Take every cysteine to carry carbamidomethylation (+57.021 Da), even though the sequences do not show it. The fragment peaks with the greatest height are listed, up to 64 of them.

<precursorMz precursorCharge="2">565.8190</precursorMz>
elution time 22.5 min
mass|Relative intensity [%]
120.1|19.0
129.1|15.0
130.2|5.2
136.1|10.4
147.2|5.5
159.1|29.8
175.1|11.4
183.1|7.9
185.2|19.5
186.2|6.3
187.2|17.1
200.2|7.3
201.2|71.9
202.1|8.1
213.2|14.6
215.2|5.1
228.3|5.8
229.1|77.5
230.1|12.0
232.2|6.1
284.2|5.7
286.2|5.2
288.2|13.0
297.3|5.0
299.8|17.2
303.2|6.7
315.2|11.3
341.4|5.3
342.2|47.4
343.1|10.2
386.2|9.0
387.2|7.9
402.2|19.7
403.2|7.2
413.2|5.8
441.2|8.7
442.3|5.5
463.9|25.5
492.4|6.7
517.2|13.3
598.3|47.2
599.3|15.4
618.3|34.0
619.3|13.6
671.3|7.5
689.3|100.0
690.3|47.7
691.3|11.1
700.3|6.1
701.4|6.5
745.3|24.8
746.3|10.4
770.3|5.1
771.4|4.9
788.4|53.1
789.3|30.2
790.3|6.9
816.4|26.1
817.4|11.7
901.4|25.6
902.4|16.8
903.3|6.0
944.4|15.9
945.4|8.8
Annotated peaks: 175.1: y1 | 288.2: y2 | 387.2: y3 | 598.3: y5 | 299.8: y5++ | 745.3: y6 | 816.4: y7 | 944.4: y8 | 187.2: b2 | 315.2: b3 | 386.2: b4 | 159.1: a2 | 120.1: imm. F | 599.3: y5 iso1 | 746.3: y6 iso1 | 817.4: y7 iso1 | 945.4: y8 iso1
Proposed peptide: SVQAFPNVLR, 95%
Modifications: none
Chemical formula: C51H83N15O14
Calculated monoisotopic mass: 1129.6244 Da
Error: -0.8 ppm
Intensity explained: 26%
Bond coverage: 7 of 9
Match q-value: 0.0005
Precursor neutral mass: 1129.623 Da

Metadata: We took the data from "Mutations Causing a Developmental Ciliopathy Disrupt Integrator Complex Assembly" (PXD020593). Species listed for the study: Drosophila melanogaster and Homo sapiens. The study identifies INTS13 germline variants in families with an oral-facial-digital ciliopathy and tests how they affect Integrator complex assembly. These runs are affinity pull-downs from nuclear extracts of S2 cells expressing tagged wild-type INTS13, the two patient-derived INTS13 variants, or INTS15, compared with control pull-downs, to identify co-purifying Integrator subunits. Sample conditions: strain: S2. The proteins had been digested by trypsin. The peptides were measured on Orbitrap Fusion. Expect fragment mass errors of up to 0.5 m/z.